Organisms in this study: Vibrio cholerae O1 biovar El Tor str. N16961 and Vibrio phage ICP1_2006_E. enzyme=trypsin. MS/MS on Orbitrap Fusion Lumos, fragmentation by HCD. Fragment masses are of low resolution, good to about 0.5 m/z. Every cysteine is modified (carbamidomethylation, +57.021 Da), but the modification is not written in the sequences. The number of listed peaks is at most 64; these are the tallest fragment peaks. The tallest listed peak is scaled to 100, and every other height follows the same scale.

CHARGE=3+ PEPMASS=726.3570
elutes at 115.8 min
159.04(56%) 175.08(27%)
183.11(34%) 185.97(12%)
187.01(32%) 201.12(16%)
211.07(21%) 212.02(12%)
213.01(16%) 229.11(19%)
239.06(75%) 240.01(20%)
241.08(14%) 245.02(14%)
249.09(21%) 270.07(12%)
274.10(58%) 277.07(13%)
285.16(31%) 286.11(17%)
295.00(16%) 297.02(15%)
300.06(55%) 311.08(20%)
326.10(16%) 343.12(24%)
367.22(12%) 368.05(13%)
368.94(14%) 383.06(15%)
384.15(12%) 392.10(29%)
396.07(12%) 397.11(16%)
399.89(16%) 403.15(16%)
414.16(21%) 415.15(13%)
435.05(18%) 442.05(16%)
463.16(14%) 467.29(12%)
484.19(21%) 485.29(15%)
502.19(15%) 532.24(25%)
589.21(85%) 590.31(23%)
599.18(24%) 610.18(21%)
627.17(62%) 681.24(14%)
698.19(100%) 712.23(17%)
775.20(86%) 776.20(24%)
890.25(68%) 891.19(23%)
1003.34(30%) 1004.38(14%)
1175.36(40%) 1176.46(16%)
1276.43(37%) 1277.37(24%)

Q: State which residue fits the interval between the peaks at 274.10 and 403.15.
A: Taking the difference yields 129.05, in agreement with glutamate (E), residue mass 129.04.

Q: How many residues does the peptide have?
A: It has 19 residues.

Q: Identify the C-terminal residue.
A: Arginine, R.

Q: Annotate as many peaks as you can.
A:
175.08  y1 +R
274.10  y2 +V
403.15  y3 +E
532.24  y4 +E
589.21  y5 +G
775.20  y6 +W
890.25  y7 +D
1003.34  y8 +I
1175.36  y10 +GD
1276.43  y11 +T
187.01  b2 +AD
300.06  b3 +I
463.16  b4 +Y
502.19  y8++ or b9++
159.04  imm. W
590.31  y5 isotope
776.20  y6 isotope
891.19  y7 isotope
1004.38  y8 isotope
1176.46  y10 isotope
1277.37  y11 isotope

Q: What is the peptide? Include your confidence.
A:
1. ADIYLDPLTGDIDWGEEVR: very high, 99%